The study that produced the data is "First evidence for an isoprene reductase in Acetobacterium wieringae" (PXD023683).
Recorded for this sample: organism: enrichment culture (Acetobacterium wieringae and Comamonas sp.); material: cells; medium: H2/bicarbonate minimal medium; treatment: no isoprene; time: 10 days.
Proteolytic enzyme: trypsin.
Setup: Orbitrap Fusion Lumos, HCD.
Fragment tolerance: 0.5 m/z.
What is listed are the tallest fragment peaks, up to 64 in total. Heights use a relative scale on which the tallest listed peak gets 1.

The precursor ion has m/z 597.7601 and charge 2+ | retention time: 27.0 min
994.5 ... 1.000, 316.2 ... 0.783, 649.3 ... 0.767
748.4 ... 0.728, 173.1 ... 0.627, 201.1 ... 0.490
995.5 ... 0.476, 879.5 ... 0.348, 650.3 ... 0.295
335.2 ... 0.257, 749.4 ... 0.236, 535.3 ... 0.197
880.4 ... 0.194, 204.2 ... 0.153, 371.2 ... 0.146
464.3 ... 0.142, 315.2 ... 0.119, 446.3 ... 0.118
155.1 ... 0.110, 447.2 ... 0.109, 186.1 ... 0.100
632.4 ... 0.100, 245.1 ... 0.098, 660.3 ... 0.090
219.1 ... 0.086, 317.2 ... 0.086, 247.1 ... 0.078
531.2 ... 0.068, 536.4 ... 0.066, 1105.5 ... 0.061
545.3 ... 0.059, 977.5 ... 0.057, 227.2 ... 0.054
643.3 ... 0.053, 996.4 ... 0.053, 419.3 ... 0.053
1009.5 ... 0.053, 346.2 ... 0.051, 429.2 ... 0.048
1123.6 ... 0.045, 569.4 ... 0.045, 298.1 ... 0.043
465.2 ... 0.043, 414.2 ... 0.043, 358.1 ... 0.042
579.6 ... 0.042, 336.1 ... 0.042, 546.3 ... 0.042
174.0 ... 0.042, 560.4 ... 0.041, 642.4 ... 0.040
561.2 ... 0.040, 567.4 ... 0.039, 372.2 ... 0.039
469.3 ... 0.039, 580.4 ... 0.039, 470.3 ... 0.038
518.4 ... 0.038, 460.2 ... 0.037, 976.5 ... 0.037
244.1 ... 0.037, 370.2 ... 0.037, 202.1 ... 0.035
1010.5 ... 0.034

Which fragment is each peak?
- y2 +GK, 204.2
- y3 +M, 335.2
- y4 +E, 464.3
- y5 +A, 535.3
- y6 +N, 649.3
- y7 +V, 748.4
- y8 +M, 879.5
- y9 +D, 994.5
- y10 +E, 1123.6
- b2 +AE, 201.1
- b3 +D, 316.2
- b5 +MV, 546.3
- b6 +N, 660.3
- y2-H2O, 186.1
- y4-H2O, 446.3
- y9-H2O, 976.5
- y9-NH3, 977.5
- y10-H2O, 1105.5
- b3-H2O, 298.1
- b4-H2O, 429.2
- b6-H2O, 642.4
- b6-NH3, 643.3
- a2, 173.1
- a4, 419.3
- y6-NH3 or a6, 632.4
- y4 isotope, 465.2
- y5 isotope, 536.4
- y6 isotope, 650.3
- y7 isotope, 749.4
- y8 isotope, 880.4
- y9 isotope, 995.5

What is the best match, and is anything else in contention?
AEDMVNAEMGK
Confidence: confident

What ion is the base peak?
The ion at m/z 994.5 is y9, corresponding to the last 9 residues (DMVNAEMGK), charge 1+.

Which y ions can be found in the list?
y2, y3, y4, y5, y6, y7, y8, y9 and y10.

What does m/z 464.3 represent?
m/z 464.3 is identified as y4, representing the last 4 residues (EMGK), charge 1+.

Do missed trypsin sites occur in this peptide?
There are none.